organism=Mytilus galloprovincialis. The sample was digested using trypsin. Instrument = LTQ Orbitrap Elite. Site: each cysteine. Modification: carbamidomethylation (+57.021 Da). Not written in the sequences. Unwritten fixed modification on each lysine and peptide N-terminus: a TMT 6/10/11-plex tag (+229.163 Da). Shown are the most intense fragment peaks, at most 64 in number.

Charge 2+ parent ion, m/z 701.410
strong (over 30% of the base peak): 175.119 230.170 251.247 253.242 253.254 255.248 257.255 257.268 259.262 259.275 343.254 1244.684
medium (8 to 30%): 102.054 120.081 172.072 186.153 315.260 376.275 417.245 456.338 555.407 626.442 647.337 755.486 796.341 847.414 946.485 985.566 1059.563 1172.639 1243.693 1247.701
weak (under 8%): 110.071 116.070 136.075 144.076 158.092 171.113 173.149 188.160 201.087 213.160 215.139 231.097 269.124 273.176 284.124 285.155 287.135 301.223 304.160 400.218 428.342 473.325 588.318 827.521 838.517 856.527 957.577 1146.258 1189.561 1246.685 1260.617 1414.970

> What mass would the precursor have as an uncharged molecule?
1400.805 Da, found by subtracting 1.00728 from the m/z and multiplying the difference by 2.

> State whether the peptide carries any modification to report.
Negative.

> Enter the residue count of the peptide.
Residue count: 10.

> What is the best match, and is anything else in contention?
LIVAETELER (very strong)

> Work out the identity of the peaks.
102.054 imm E
158.092 y1-NH3
175.119 y1
230.170 intact tag
287.135 y2-NH3
304.160 y2
315.260 a1
343.254 b1
400.218 y3-NH3
417.245 y3
428.342 a2
456.338 b2
555.407 b3
626.442 b4
647.337 y5
755.486 b5
838.517 b6-H2O
847.414 y7
856.527 b6
946.485 y8
957.577 a7
985.566 b7
1059.563 y9

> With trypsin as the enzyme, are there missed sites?
No, none.

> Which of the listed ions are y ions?
y1, y2, y3, y5, y7, y8 and y9.

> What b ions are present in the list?
b1, b2, b3, b4, b5, b6 and b7.